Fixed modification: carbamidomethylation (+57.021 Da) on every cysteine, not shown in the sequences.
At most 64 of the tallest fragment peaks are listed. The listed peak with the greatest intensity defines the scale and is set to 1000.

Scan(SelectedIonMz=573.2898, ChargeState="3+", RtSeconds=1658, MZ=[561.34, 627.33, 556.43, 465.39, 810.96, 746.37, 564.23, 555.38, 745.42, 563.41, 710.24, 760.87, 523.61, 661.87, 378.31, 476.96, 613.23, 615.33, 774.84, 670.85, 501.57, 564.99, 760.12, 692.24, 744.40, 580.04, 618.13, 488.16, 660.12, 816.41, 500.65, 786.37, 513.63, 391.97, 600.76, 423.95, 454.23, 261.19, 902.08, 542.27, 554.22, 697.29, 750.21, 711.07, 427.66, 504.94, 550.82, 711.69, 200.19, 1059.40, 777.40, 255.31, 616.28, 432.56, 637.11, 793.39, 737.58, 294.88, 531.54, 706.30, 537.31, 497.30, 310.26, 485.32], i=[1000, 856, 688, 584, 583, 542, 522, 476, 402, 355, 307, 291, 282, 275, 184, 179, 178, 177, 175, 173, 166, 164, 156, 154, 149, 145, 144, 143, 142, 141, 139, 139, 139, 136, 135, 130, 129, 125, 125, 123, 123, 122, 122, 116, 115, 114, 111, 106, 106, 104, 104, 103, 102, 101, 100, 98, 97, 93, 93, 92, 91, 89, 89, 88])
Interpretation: EAAQAALQAATQVSACK (very strong)
Mods: only the fixed ones
Formula: C70H120N22O26S
Theoretical neutral mass: 1716.8465 Da
Share of listed intensity explained: 23%
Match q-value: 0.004
Protein: Ferrous iron transport protein B (feoB_2, A0A136WCM2)
Position in protein: 152-168
Taxon: Anaerotignum neopropionicum
Stretches of unproven order: E1-Q4, L7-A9, C16-K17
Fragment annotation: y3 at 378.31, b9²⁺ at 427.66, b5-NH3 or b10-H2O²⁺ at 454.23, y4 at 465.39, b6 at 542.27, y5 at 564.23, b13²⁺ at 627.33, y13²⁺ at 660.12, b14²⁺ at 670.85, y6 at 692.24, b15²⁺ at 706.30, y7 at 793.39

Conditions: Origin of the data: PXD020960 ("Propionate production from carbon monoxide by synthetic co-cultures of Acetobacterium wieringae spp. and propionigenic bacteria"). Organisms in this study: Acetobacterium wieringae and Anaerotignum neopropionicum DSM 3847. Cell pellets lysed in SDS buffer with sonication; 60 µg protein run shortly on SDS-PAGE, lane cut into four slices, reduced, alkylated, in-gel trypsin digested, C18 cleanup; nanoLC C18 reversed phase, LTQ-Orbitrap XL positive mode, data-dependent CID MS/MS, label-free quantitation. Proteins were subjected to digestion with trypsin. Fragmentation was carried out by CID. MS2 resolution: low (0.5 m/z tolerance).